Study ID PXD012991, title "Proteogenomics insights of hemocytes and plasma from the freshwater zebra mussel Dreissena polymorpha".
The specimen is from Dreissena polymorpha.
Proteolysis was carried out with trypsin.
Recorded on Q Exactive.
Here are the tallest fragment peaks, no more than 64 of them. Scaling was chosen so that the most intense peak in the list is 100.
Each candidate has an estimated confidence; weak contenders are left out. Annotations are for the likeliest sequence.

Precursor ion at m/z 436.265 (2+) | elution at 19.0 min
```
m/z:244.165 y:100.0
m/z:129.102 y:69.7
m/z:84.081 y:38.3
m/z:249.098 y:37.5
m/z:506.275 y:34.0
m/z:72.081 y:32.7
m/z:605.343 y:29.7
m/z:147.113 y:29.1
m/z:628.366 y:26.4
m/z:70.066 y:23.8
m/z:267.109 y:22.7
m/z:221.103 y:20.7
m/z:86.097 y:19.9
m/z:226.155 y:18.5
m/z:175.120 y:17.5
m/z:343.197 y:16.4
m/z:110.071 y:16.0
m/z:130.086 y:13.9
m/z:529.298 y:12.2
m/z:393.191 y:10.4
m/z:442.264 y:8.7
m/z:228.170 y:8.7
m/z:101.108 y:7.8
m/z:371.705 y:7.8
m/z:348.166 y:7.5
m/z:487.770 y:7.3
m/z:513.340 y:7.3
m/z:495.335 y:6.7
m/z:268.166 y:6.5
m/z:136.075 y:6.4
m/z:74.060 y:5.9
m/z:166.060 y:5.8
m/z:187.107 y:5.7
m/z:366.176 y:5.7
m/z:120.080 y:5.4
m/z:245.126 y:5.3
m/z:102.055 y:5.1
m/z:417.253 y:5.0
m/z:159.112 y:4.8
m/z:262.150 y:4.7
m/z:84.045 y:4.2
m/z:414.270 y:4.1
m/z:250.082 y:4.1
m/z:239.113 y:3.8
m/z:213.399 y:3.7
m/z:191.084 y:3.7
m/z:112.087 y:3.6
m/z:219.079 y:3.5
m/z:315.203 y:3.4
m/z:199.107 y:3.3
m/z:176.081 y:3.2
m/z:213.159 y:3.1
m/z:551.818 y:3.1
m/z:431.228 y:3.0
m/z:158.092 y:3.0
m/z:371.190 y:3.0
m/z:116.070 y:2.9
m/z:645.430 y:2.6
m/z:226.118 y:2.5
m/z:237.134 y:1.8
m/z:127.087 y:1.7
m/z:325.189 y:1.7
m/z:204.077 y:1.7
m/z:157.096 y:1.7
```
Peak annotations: y1 +K 147.113, y2 +P 244.165, b2 +VS 187.107, b4 +VK 414.270, b5 +V 513.340, b6 +D 628.366, y1-H2O 129.102, y1-NH3 130.086, y2-H2O 226.155, b3-H2O 268.166, a2 159.112, internal SVK 315.203, internal KVD 343.197, internal VKVD 442.264, immonium P 70.066, immonium V 72.081, immonium K-NH3 84.081, immonium K 101.108
Putative peptide: VSVKVDPK
Est. probability: 0.98
Alternative assignments: nothing close
Elemental formula: C39H70N10O12
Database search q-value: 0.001
Measured neutral mass: 870.515 Da
Order taken from the database: V1-S2, V3-K4